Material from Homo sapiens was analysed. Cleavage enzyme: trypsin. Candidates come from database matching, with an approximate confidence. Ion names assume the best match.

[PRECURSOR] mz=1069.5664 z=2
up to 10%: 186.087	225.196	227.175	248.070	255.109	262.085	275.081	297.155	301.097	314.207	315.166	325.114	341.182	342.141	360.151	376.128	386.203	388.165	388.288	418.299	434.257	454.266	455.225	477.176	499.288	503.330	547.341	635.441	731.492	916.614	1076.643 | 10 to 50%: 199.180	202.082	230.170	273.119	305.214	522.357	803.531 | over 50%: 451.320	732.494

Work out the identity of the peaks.
451.320: y(1)
522.357: y(2)
635.441: y(3)
732.494: y(4)
803.531: y(5)
916.614: y(6)
1076.643: y(7)
227.175: b(2)
314.207: b(3)
499.288: b(5)
199.180: a(2)
186.087: internal-NA
202.082: internal-SN
248.070: internal-SC[Carbamidomethyl]
255.109: internal-SNA-H2O
262.085: internal-C[Carbamidomethyl]T
273.119: internal-SNA
275.081: internal-NC[Carbamidomethyl]
297.155: internal-ISN-H2O
315.166: internal-ISN
360.151: internal-SNAS
376.128: internal-TNC[Carbamidomethyl]
386.203: internal-ISNA
388.165: internal-NC[Carbamidomethyl]L
477.176: internal-C[Carbamidomethyl]TTN
305.214: cleaved tag

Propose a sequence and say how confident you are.
  IISNASC[Carbamidomethyl]TTNC[Carbamidomethyl]LAPLAK[TMTpro] | firm